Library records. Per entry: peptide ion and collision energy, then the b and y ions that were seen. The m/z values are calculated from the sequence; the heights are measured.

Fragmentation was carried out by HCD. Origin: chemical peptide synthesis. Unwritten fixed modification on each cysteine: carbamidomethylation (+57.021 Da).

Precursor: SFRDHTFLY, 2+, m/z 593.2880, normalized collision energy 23
1) m=182.0812 h=5 (y1+)
2) m=295.1652 h=16 (y2+)
3) m=372.6748 h=9 (b6++)
4) m=391.2088 h=1 (b3+)
5) m=442.2336 h=3 (y3+)
6) m=446.2090 h=49 (b7++)
7) m=502.7511 h=100 (b8++)
8) m=506.2358 h=2 (b4+)
9) m=543.2813 h=1 (y4+)
10) m=643.2947 h=6 (b5+)
11) m=744.3423 h=7 (b6+)
12) m=891.4108 h=16 (b7+)
13) m=1004.4948 h=3 (b8+)

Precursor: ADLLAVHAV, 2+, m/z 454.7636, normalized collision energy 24
1) m=118.0863 h=2 (y1+)
2) m=187.0713 h=22 (b2+)
3) m=189.1234 h=1 (y2+)
4) m=300.1554 h=52 (b3+)
5) m=305.1896 h=1 (y6++)
6) m=326.1823 h=25 (y3+)
7) m=361.7316 h=19 (y7++)
8) m=413.2395 h=10 (b4+)
9) m=425.2507 h=21 (y4+)
10) m=484.2766 h=6 (b5+)
11) m=496.2878 h=100 (y5+)
12) m=609.3719 h=73 (y6+)
13) m=720.4039 h=2 (b7+)
14) m=722.4559 h=31 (y7+)
15) m=791.4410 h=1 (b8+)
16) m=837.4828 h=10 (y8+)

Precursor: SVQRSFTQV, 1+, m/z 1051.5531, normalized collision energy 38
1) m=187.1077 h=76 (b2+)
2) m=246.1448 h=24 (y2+)
3) m=315.1663 h=76 (b3+)
4) m=471.2674 h=100 (b4+)
5) m=558.2994 h=24 (b5+)
6) m=705.3679 h=20 (b6+)
7) m=737.3940 h=18 (y6+)
8) m=806.4155 h=21 (b7+)
9) m=865.4526 h=20 (y7+)
10) m=934.4741 h=35 (b8+)

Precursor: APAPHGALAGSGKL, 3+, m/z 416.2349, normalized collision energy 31
1) m=132.1019 h=25 (y1+)
2) m=169.0972 h=51 (b2+)
3) m=202.6288 h=6 (y4++)
4) m=237.6266 h=4 (b5++)
5) m=240.1343 h=9 (b3+)
6) m=260.1969 h=29 (y2+)
7) m=266.1373 h=77 (b6++)
8) m=301.6559 h=9 (b7++)
9) m=317.2183 h=26 (y3+)
10) m=358.1979 h=19 (b8++)
11) m=404.2504 h=20 (y4+)
12) m=455.7589 h=99 (y10++)
13) m=461.2718 h=100 (y5+)
14) m=474.2459 h=5 (b5+)
15) m=504.2853 h=80 (y11++)
16) m=531.2674 h=36 (b6+)
17) m=532.3090 h=88 (y6+)
18) m=539.8038 h=21 (y12++)
19) m=588.3302 h=30 (y13++)
20) m=602.3045 h=17 (b7+)
21) m=645.3930 h=26 (y7+)
22) m=715.3886 h=21 (b8+)
23) m=716.4301 h=14 (y8+)
24) m=773.4516 h=41 (y9+)
25) m=910.5105 h=22 (y10+)
26) m=1007.5632 h=12 (y11+)

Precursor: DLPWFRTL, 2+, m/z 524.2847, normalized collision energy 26
1) m=229.1183 h=4 (b2+)
2) m=410.2292 h=100 (y6++)
3) m=536.3191 h=6 (y4+)
4) m=722.3984 h=6 (y5+)
5) m=819.4512 h=18 (y6+)

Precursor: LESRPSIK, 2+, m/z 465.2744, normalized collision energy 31
1) m=147.1128 h=93 (y1+)
2) m=243.1339 h=31 (b2+)
3) m=260.1969 h=7 (y2+)
4) m=335.6796 h=6 (b6++)
5) m=344.2110 h=54 (y6++)
6) m=347.2289 h=3 (y3+)
7) m=408.7323 h=20 (y7++)
8) m=444.2816 h=14 (y4+)
9) m=486.2671 h=15 (b4+)
10) m=600.3828 h=5 (y5+)
11) m=670.3519 h=45 (b6+)
12) m=687.4148 h=100 (y6+)
13) m=783.4359 h=53 (b7+)
14) m=816.4574 h=72 (y7+)

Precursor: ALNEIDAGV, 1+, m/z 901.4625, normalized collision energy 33
1) m=118.0863 h=2 (y1+)
2) m=175.1077 h=6 (y2+)
3) m=185.1284 h=30 (b2+)
4) m=246.1448 h=6 (y3+)
5) m=299.1714 h=72 (b3+)
6) m=361.1718 h=3 (y4+)
7) m=428.2140 h=100 (b4+)
8) m=474.2558 h=3 (y5+)
9) m=541.2980 h=8 (b5+)
10) m=656.3250 h=6 (b6+)
11) m=727.3621 h=3 (b7+)

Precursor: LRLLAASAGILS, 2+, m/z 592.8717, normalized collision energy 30
1) m=106.0499 h=2 (y1+)
2) m=219.1339 h=38 (y2+)
3) m=363.2371 h=2 (b7++)
4) m=398.7556 h=4 (b8++)
5) m=427.2664 h=26 (b9++)
6) m=483.8084 h=5 (b10++)
7) m=496.3606 h=3 (b4+)
8) m=567.3977 h=4 (b5+)
9) m=638.4348 h=8 (b6+)
10) m=725.4669 h=5 (b7+)
11) m=796.5040 h=8 (b8+)
12) m=853.5254 h=98 (b9+)
13) m=966.6095 h=100 (b10+)

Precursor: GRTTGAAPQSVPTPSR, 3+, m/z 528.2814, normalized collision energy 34
1) m=175.1190 h=4 (y1+)
2) m=279.1557 h=9 (y5++)
3) m=308.1641 h=2 (b7++)
4) m=356.6905 h=4 (b8++)
5) m=359.2037 h=11 (y3+)
6) m=420.7198 h=3 (b9++)
7) m=460.2514 h=4 (y4+)
8) m=464.2358 h=5 (b10++)
9) m=484.7616 h=4 (y9++)
10) m=544.2838 h=10 (b6+)
11) m=557.3042 h=100 (y5+)
12) m=615.3209 h=67 (b7+)
13) m=656.3726 h=5 (y6+)
14) m=712.3737 h=1 (b8+)
15) m=743.4046 h=18 (y7+)
16) m=840.4323 h=4 (b9+)
17) m=871.4632 h=4 (y8+)
18) m=927.4643 h=7 (b10+)
19) m=968.5160 h=1 (y9+)
20) m=1026.5327 h=2 (b11+)

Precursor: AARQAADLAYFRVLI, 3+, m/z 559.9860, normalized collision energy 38
1) m=132.1019 h=8 (y1+)
2) m=143.0815 h=2 (b2+)
3) m=245.1860 h=3 (y2+)
4) m=249.6428 h=1 (b5++)
5) m=285.1613 h=2 (b6++)
6) m=299.1826 h=6 (b3+)
7) m=342.6748 h=8 (b7++)
8) m=399.2169 h=2 (b8++)
9) m=427.2412 h=4 (b4+)
10) m=498.2783 h=8 (b5+)
11) m=500.3555 h=6 (y4+)
12) m=569.3154 h=7 (b6+)
13) m=647.4239 h=35 (y5+)
14) m=667.8518 h=23 (b12++)
15) m=684.3423 h=100 (b7+)
16) m=717.3860 h=4 (b13++)
17) m=768.4383 h=3 (y13++)
18) m=773.9281 h=2 (b14++)
19) m=797.4265 h=19 (b8+)
20) m=810.4872 h=53 (y6+)
21) m=868.4636 h=14 (b9+)
22) m=881.5244 h=29 (y7+)
23) m=994.6084 h=3 (y8+)
24) m=1031.5269 h=2 (b10+)
25) m=1109.6354 h=2 (y9+)

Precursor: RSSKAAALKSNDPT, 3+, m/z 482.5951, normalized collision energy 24
1) m=217.1183 h=48 (y2+)
2) m=230.1373 h=1 (b4++)
3) m=265.6559 h=4 (b5++)
4) m=301.1745 h=8 (b6++)
5) m=332.1452 h=2 (y3+)
6) m=336.6930 h=6 (b7++)
7) m=393.2350 h=5 (b8++)
8) m=457.2825 h=6 (b9++)
9) m=459.2674 h=6 (b4+)
10) m=500.7986 h=2 (b10++)
11) m=530.3045 h=4 (b5+)
12) m=557.8200 h=12 (b11++)
13) m=601.3416 h=2 (b6+)
14) m=615.3335 h=100 (b12++)
15) m=661.3151 h=4 (y6+)
16) m=663.8599 h=3 (b13++)
17) m=672.3787 h=2 (b7+)
18) m=774.3992 h=4 (y7+)
19) m=785.4628 h=2 (b8+)
20) m=845.4363 h=4 (y8+)
21) m=916.4734 h=2 (y9+)